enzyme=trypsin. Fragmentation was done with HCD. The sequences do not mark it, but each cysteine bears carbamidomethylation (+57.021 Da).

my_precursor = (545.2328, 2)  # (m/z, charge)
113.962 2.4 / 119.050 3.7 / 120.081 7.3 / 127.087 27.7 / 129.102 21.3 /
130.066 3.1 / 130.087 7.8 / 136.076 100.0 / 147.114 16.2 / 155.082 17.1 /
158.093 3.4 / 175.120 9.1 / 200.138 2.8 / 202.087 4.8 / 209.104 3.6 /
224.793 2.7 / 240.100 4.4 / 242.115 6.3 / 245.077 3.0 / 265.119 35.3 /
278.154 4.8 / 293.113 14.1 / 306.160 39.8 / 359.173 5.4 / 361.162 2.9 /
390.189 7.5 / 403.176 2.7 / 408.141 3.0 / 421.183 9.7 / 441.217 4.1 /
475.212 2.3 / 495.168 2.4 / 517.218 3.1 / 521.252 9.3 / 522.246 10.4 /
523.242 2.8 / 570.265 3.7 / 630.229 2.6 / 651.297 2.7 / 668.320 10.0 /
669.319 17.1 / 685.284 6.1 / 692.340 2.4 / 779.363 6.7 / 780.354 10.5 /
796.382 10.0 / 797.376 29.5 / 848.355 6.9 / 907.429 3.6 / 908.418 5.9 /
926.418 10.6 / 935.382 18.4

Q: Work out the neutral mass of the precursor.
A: It comes to 1088.451 Da, via (m/z − 1.00728) × 2.

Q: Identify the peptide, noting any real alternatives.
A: GPSYDEYMK
Confidence: 99%

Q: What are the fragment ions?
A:
147.114 y1 +K
278.154 y2 +M
441.217 y3 +Y
570.265 y4 +E
685.284 y5 +D
848.355 y6 +Y
935.382 y7 +S
155.082 b2 +GP
242.115 b3 +S
129.102 y1-H2O
130.087 y1-NH3
127.087 a2
408.141 internal YDE
136.076 immonium Y